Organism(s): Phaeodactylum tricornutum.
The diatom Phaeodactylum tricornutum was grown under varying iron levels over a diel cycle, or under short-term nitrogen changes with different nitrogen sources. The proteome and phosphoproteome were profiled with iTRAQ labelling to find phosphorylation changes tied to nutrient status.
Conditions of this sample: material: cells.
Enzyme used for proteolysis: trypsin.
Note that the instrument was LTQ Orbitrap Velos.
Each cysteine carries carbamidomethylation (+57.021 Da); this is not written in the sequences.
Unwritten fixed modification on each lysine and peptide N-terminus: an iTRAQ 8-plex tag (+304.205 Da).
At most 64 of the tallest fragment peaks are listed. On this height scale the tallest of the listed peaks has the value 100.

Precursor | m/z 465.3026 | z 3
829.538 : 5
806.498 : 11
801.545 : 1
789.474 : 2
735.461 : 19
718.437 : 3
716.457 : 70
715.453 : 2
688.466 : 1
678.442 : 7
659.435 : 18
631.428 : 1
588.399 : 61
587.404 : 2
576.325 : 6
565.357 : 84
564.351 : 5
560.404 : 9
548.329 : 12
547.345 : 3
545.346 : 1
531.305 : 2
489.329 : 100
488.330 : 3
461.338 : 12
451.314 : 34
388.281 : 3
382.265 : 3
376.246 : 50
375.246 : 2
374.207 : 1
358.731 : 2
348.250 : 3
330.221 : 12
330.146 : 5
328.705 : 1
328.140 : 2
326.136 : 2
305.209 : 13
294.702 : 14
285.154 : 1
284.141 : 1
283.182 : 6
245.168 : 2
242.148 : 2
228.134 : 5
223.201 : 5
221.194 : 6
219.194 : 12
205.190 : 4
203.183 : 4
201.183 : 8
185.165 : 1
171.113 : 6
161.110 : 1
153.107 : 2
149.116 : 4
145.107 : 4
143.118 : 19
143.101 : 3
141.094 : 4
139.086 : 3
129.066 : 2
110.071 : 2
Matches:
  ALVAGINK (prob. 99%)
Calculated monoisotopic mass: 1392.8914 Da
Bond coverage: 7 of 7
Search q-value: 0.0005
From protein: Uncharacterized protein (PTTT1_LOCUS29182, A0A8J9TF49)
Order not fixed by the main ion series: none
Fragment ions:
* 129.066 = int. AG
* 143.118 = int. VA-CO
* 171.113 = int. VA
* 228.134 = int. IN
* 242.148 = int. AGI
* 283.182 = y2(2+)
* 285.154 = int. GIN
* 305.209 = whole tag
* 348.250 = a1
* 376.246 = b1
* 451.314 = y1
* 461.338 = a2
* 489.329 = b2
* 547.345 = y2-H2O
* 548.329 = y2-NH3
* 560.404 = a3
* 565.357 = y2
* 588.399 = b3
* 659.435 = b4
* 678.442 = y3
* 716.457 = b5
* 718.437 = y4-NH3
* 735.461 = y4
* 789.474 = y5-NH3
* 801.545 = a6
* 806.498 = y5
* 829.538 = b6